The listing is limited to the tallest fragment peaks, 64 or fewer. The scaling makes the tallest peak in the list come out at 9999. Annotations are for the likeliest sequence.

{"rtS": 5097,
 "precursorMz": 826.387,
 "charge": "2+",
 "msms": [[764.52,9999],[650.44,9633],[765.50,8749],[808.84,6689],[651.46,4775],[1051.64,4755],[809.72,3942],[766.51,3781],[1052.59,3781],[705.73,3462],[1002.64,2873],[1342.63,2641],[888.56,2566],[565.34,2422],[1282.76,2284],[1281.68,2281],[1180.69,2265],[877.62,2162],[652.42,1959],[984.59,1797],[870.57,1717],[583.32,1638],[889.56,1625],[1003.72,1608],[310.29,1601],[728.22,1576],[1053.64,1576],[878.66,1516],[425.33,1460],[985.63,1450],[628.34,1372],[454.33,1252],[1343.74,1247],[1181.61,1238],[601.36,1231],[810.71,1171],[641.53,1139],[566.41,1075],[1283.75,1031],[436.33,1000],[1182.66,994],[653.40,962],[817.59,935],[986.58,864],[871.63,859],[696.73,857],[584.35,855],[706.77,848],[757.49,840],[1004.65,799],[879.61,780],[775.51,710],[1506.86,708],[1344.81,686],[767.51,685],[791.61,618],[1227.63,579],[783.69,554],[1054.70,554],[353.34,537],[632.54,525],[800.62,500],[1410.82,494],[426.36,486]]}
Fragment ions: 310.29 is y2; 353.34 is b4-18; 425.33 is y3; 426.36 is y3 M+1; 454.33 is b5-18; 583.32 is b6-18; 601.36 is b6; 641.53 is y10^2; 650.44 is y5; 651.46 is y5 M+1; 705.73 is y12^2; 757.49 is b7-18; 764.52 is y6; 775.51 is b7; 817.59 is precursor-18^2; 870.57 is b8-18; 871.63 is b8-18 M+1; 877.62 is y7; 878.66 is y7 M+1; 888.56 is b8; 889.56 is b8 M+1; 984.59 is b9-18; 1002.64 is b9; 1003.72 is b9 M+1; 1051.64 is y8; 1052.59 is y8 M+1; 1180.69 is y9; 1181.61 is y9 M+1; 1227.63 is b11; 1281.68 is y10; 1282.76 is y10 M+1; 1342.63 is b12; 1343.74 is b12 M+1
Putative IDs:
1. ELGATEC(pam)INPQDYK (90%)
Molecular formula: C70H110N18O26S; Theoretical neutral mass: 1650.7559 Da; Backbone bonds with an ion: 9 of 13; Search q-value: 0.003

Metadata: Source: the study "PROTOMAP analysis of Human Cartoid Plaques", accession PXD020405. The sample was sourced from Homo sapiens. Recorded for this sample: material: carotid atherosclerotic plaque tissue; clinical group: carotid atherosclerosis; method: SDS-PAGE in-gel tryptic digest, label-free LC-MS/MS; fraction: gel band 13. The enzyme used for digestion was trypsin. The data were collected using CID fragmentation. Fragments were measured at unit resolution, so match them within 0.5 m/z.